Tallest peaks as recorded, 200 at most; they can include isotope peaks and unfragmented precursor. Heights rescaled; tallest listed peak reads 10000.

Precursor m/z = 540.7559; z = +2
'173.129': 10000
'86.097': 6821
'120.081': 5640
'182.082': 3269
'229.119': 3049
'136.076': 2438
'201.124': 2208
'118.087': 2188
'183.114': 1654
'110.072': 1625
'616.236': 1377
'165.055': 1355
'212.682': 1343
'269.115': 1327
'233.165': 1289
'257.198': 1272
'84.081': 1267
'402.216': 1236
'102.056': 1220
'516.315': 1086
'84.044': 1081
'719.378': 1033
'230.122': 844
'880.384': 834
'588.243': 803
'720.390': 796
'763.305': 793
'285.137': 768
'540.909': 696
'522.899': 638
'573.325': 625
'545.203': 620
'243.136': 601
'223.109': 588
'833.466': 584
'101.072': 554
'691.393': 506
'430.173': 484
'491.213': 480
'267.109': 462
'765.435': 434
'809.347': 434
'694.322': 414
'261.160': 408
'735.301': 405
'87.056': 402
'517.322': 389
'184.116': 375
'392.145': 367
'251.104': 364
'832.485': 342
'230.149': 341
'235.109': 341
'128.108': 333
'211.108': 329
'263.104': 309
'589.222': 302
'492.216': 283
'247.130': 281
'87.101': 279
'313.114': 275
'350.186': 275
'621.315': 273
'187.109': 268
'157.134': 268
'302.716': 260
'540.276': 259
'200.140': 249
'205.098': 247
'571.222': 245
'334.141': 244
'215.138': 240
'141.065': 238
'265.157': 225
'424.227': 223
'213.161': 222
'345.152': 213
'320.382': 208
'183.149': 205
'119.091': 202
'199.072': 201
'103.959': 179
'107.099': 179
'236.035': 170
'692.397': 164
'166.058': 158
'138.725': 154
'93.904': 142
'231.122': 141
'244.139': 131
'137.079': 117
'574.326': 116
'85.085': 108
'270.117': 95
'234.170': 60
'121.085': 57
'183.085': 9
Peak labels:
immonium E-H2O 84.044
immonium L/I 86.097
immonium L/I M+1 87.101
immonium E 102.056
immonium H 110.072
y1 118.087
y1 M+1 119.091
immonium F 120.081
immonium F M+1 121.085
immonium Y 136.076
immonium Y M+1 137.079
a2 173.129
b2-H2O 183.114
b2-H2O M+1 184.116
b2 201.124
y2 265.157
internal EH 267.109
internal HF 285.137
y3 402.216
internal YEH 430.173
internal DYEH 545.203
y5 694.322
y6 809.347
y7 880.384
ID: SLADYEHFV
How sure: very high, 99%
PTMs: none
Elemental formula: C50H69N11O16
Calculated monoisotopic mass: 1079.4924 Da
Precursor mass error: +4.5 ppm
Share of listed intensity explained: 52%
Bond coverage: 6 of 8
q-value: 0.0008
Protein match: Protein Shroom2 (SHROOM2, Q13796)

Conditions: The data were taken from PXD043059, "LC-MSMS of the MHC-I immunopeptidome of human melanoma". Origin (species): Homo sapiens. Recorded for this sample: extract: MHC class I immunoprecipitated peptides. Digestion: none; peptides measured without protease treatment. Instrument for these spectra: orbitrap.